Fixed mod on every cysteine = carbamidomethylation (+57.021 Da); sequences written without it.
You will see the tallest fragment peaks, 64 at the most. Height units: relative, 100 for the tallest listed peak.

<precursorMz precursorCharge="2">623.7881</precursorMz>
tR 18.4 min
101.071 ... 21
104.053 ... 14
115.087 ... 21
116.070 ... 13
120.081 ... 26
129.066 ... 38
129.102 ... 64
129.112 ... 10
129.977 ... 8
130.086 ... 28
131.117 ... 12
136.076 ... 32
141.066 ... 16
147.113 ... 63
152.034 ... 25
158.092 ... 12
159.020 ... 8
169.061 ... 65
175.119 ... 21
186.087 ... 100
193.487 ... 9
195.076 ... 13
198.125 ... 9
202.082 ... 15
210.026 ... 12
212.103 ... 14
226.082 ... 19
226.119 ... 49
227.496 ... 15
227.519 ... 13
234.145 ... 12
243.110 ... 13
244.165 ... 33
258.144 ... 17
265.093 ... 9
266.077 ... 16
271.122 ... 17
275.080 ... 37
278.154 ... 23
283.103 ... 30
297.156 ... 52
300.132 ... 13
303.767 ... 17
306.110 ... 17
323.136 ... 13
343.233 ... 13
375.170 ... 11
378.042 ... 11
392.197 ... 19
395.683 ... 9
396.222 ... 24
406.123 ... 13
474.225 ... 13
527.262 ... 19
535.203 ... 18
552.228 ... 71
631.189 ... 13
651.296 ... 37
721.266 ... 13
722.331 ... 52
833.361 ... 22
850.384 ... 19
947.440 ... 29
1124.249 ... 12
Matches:
1. GQNPQAVCNMK [0.99]
Chemical formula: C49H83N17O17S2 | Calculated monoisotopic mass: 1245.5594 Da | Error: +1.8 ppm | Bond coverage: 9 of 10 | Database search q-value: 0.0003 | Organism: Drosophila melanogaster | Measured neutral mass: 1245.562 Da | Order taken from the database: G1-Q2
Annotated peaks: 101.071 is Q immonium, 104.053 is M immonium, 129.102 is y(1)-H2O, 130.086 is y(1)-NH3, 147.113 is y(1), 158.092 is a(2), 169.061 is b(2)-NH3, 186.087 is b(2), 198.125 is internal PQ-CO, 212.103 is internal NP, 226.119 is internal PQ, 243.110 is internal QN, 275.080 is internal CN, 278.154 is y(2), 283.103 is b(3)-NH3, 297.156 is internal PQA, 300.132 is b(3), 375.170 is y(3)-NH3, 392.197 is y(3), 396.222 is internal PQAV, 406.123 is internal CNM, 474.225 is y(8)^2, 535.203 is y(4)-NH3, 552.228 is y(4), 651.296 is y(5), 722.331 is y(6), 833.361 is y(7)-NH3, 850.384 is y(7), 947.440 is y(8)

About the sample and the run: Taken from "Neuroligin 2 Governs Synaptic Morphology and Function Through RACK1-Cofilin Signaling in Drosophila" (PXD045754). Sample origin: Drosophila melanogaster. Experimental condition: extract: affinity pull-down. Enzyme used for proteolysis: trypsin. Fragment spectra were generated by HCD and measured on Q Exactive.